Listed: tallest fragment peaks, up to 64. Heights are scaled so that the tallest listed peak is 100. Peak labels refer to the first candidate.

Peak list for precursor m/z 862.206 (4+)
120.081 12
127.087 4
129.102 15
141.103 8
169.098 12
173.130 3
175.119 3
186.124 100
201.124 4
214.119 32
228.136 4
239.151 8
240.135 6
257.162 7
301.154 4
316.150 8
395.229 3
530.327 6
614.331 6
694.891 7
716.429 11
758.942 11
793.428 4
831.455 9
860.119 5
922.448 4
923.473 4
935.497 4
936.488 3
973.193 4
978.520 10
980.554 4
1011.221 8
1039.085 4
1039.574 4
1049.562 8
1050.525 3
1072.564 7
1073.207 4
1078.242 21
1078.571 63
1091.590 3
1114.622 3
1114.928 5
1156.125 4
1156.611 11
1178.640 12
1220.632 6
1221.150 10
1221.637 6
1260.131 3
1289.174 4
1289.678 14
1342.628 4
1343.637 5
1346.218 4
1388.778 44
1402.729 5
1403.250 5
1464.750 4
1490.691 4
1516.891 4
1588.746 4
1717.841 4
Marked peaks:
120.08,imm F
173.13,int. IS-CO
175.12,y1+
186.12,a2+
201.12,int. IS
214.12,b2+
228.14,int. IN
257.16,int. QK
301.15,b3+
316.15,int. SDI
530.33,y4+
694.89,y12++
716.43,y6+
758.94,y13++
831.46,y7+
935.50,y24+++
973.19,y25+++
978.52,y8+
1039.09,y18++
1078.24,y28+++
1078.57,y28+++ isotope
1091.59,y9+
1156.13,y20++
1178.64,y10+
1220.63,y21++
1289.17,y22++
1388.78,y12+
1402.73,y24++
1516.89,y13+
Top hit: NVSDIINLHEYAGEFVQKPISIFDSVEILR - very high, 99%
Theoretical neutral mass: 3444.7929 Da | Intensity explained: 66% | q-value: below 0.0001 | Source protein: Glyceraldehyde-3-phosphate dehydrogenase, type I (Celly_0009, F0REQ2) | Species: Cellulophaga lytica | Measured neutral mass: 3444.795 Da

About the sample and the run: Species in the dataset: Cellulophaga lytica and Pseudosulfitobacter pseudonitzschiae. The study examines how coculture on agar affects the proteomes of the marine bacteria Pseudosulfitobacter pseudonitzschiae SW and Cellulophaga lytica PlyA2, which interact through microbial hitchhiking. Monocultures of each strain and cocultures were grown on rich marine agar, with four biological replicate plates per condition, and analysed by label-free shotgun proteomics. Experimental condition: material: cells from agar colonies; medium: RMAR agar (1.2% agar). Cleavage enzyme: trypsin. Spectra from Orbitrap Exploris 480, fragmentation method HCD.